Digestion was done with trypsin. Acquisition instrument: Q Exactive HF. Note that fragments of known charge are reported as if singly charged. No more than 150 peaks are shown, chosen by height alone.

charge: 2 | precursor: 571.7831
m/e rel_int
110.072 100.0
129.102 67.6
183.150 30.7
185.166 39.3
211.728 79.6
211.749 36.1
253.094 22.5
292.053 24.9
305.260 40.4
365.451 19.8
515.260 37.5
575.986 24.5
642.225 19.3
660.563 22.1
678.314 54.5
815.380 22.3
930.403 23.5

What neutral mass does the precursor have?
With 1.00728 as the proton mass, (m/z − 1.00728) × 2 = 1141.552 Da.

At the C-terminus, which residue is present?
R = arginine.

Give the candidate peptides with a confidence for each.
VLDHYENPR, probability 99%

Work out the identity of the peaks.
ion	m/z
H immonium	110.072
a2	185.166
int. DH	253.094
y4	515.260
y5	678.314
y6	815.380
y7	930.403

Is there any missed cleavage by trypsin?
No missed sites.